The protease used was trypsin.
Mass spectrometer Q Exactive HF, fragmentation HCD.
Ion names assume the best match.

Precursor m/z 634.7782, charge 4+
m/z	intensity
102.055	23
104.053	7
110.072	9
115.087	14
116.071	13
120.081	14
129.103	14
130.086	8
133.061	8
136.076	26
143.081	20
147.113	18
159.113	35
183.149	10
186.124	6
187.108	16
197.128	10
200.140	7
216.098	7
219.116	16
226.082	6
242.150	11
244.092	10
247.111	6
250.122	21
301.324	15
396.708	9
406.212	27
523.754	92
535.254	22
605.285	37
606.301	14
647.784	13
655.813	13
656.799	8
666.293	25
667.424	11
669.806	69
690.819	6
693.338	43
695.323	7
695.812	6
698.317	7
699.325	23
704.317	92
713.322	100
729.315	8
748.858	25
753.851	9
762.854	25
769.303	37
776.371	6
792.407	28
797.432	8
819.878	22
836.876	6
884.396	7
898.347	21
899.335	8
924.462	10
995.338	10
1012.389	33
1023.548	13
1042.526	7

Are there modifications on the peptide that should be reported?
No, none to report.

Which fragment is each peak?
147.113 y1 +K
250.122 y2 +C
406.212 y4 +GV
535.254 y5 +E
666.293 y6 +M
769.303 y7 +C
898.347 y8 +E
1012.389 y9 +N
523.754 b9(2+)
605.285 b10(2+) +Y
669.806 b11(2+) +E
713.322 b12(2+) +S
762.854 b13(2+) +V
819.878 b14(2+) +N
884.396 b15(2+) +E
129.103 y1-18
130.086 y1-17
704.317 b12-18(2+)
753.851 b13-18(2+)
159.113 internal SV-28
187.108 internal SV
216.098 internal NE-28
226.082 internal NE-18
244.092 internal NE
102.055 immonium E
104.053 immonium M
136.076 immonium Y

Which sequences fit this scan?
* RPEGRTYADYESVNECMEGVCK (0.99)

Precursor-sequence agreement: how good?
The m/z calculates to 634.7780, so the error is +0.3 ppm.

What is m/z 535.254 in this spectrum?
The m/z 535.254 peak is y5, meaning the last 5 residues (EGVCK), charge 1+.

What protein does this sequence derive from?
Enhancer of rudimentary homolog (Erh, P84089), residues 13 to 34.